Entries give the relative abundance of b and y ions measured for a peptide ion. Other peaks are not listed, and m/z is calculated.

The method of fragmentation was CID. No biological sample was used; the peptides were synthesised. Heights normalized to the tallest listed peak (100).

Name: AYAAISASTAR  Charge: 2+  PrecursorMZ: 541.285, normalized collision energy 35
175.119 (2) y1
235.108 (11) b2
246.156 (3) y2
306.145 (19) b3
347.204 (9) y3
353.198 (2) y7++
377.182 (26) b4
424.235 (7) y9++
434.236 (31) y4
490.266 (58) b5
505.273 (76) y5
505.767 (16) y10++
577.298 (40) b6
592.305 (100) y6
648.335 (19) b7
705.389 (38) y7
735.367 (7) b8
776.426 (20) y8
836.415 (2) b9
847.463 (30) y9
907.452 (2) b10

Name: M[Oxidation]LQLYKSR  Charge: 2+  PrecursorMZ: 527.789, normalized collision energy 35
175.119 (7) y1
261.127 (20) b2
262.151 (29) y2
389.185 (85) b3
390.246 (45) y3
397.730 (25) y6++
454.272 (14) y7++
502.269 (17) b4
553.309 (77) y4
665.333 (10) b5
666.393 (100) y5
793.428 (2) b6
794.452 (90) y6
880.460 (9) b7
907.536 (8) y7

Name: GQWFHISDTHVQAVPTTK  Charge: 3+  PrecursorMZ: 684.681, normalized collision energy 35
223.634 (1) y4++
248.160 (3) y2
328.651 (1) b5++
349.208 (2) y3
372.167 (11) b3
385.193 (1) b6++
422.250 (4) y8++
428.709 (14) b7++
446.261 (44) y4
486.222 (3) b8++
490.780 (14) y9++
519.235 (8) b4
536.746 (4) b9++
541.304 (100) y10++
545.329 (10) y5
598.817 (7) y11++
605.275 (39) b10++
616.366 (22) y6
642.333 (32) y12++
654.810 (34) b11++
656.294 (22) b5
698.875 (22) y13++
718.839 (22) b12++
744.425 (42) y7
754.357 (21) b13++
767.405 (59) y14++
769.378 (24) b6
803.892 (33) b14++
840.939 (39) y15++
843.493 (46) y8
852.418 (19) b15++
856.410 (4) b7
902.942 (4) b16++
933.979 (36) y16++
953.466 (19) b17++
971.437 (96) b8
980.552 (4) y9
998.008 (1) y17++
1072.485 (7) b9
1081.600 (3) y10
1209.544 (4) b10
1283.659 (6) y12
1308.612 (1) b11

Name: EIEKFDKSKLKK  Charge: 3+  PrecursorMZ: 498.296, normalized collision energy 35
250.639 (42) b4++
302.213 (8) y5++
366.261 (50) y6++
489.251 (25) b8++
553.298 (8) b9++
561.356 (42) y9++
603.419 (25) y5
609.840 (17) b10++
625.877 (42) y10++
673.888 (100) b11++
762.367 (17) b6

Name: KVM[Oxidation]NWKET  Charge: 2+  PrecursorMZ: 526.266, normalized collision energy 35
228.171 (4) b2
249.108 (3) y2
375.206 (5) b3
377.203 (6) y3
402.215 (2) b6++
412.684 (1) y6++
462.218 (5) y7++
466.737 (100) b7++
489.249 (4) b4
563.282 (6) y4
675.328 (18) b5
677.325 (4) y5
803.423 (41) b6
824.361 (6) y6
923.429 (9) y7
932.466 (1) b7

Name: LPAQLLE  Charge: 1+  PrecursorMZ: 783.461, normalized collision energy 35
282.181 (2) b3
410.240 (54) b4
502.287 (6) y4
523.324 (100) b5
573.324 (2) y5
636.408 (88) b6
670.377 (15) y6